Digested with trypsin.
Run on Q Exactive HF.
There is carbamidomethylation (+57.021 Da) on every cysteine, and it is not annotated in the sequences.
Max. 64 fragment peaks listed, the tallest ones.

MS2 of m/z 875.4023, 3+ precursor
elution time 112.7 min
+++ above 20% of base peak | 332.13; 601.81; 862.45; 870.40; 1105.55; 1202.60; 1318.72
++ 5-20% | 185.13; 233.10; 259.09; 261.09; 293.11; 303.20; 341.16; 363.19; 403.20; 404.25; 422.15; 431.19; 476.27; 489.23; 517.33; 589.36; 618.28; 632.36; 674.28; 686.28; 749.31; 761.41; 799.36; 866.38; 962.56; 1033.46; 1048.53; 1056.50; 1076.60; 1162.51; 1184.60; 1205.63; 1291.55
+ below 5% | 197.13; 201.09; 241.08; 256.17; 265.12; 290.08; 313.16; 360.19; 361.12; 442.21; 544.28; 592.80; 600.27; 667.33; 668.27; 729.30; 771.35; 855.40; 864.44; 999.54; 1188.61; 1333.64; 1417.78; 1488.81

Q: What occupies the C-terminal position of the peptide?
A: Lysine, written K.

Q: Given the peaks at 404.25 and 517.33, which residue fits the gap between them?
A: The spacing comes out at 113.08. That corresponds to leucine or isoleucine (L/I), residue mass 113.08.

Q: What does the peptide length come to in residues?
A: A total of 23 residues.

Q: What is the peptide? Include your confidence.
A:
* ALAECEPVYEEMPGWTEDITGVK 99%

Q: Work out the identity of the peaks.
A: b2 at 185.13, PV internal at 197.13, AE internal at 201.09, EM-CO internal at 233.10, EE-H2O internal at 241.08, b3 at 256.17, EE internal at 259.09, EM internal at 261.09, YE-CO internal at 265.12, EC internal at 290.08, YE internal at 293.11, y3 at 303.20, PGW internal at 341.16, PVY internal at 360.19, AEC internal at 361.12, y4 at 404.25, YEE internal at 422.15, PGWT internal at 442.21, EPVY internal at 489.23, y5 at 517.33, y10-H2O++ at 544.28, y11-H2O++ at 592.80, y11++ at 601.81, PVYEE internal at 618.28, y6 at 632.36, y12++ at 667.33, b6 at 674.28, PGWTED internal at 686.28, PVYEEM internal at 749.31, y7 at 761.41, y8 at 862.45, b8 at 870.40, b9 at 1033.46, y9 at 1048.53, y10 at 1105.55, b10 at 1162.51, y11-H2O at 1184.60, y11 at 1202.60, b11 at 1291.55, y12 at 1333.64

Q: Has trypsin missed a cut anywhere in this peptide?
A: Zero.

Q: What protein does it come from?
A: Adenylosuccinate synthetase (purA, A0ABM5M3I2), residues 362 to 384.

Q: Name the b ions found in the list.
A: b2, b3, b6, b8, b9, b10 and b11.